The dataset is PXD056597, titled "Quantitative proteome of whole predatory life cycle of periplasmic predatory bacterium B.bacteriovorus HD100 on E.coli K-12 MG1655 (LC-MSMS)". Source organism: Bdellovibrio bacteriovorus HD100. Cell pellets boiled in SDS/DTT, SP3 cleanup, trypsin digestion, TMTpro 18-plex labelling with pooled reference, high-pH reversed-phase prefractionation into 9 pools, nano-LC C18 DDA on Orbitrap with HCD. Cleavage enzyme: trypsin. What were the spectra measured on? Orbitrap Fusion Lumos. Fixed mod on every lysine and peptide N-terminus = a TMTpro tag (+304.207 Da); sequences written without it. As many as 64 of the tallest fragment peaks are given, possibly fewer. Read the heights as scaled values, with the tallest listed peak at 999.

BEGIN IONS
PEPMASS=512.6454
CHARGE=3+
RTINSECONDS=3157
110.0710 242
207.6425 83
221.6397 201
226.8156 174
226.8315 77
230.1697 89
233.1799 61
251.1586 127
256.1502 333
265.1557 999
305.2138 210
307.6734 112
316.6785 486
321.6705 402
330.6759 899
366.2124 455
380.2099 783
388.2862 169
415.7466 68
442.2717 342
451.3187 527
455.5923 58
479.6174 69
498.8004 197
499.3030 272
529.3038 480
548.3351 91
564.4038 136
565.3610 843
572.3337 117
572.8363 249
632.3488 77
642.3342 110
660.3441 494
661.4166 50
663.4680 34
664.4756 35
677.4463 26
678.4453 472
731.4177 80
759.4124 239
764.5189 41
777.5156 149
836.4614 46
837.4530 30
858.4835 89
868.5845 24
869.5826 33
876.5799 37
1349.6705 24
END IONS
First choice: HSMVVLNK
Confidence in the match: 99%
Alternatives: none
PTMs: only the fixed ones
Formula: C56[13C]14H120N14[15N]4O17S
Matched intensity: 71%
Cleavages seen: 7 of 7
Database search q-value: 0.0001
Ion assignments: H immonium 110.07, b1++ 221.64, b2-H2O++ 256.15, b2++ 265.16, whole tag 305.21, b3-H2O++ 321.67, b3++ 330.68, b4++ 380.21, b1 442.27, y1 451.32, b2 529.30, y2-NH3 548.34, y2 565.36, a3 632.35, b3-H2O 642.33, b3 660.34, y3-NH3 661.42, y3 678.45, a4 731.42, b4 759.41, y4 777.52, b5 858.48, y5 876.58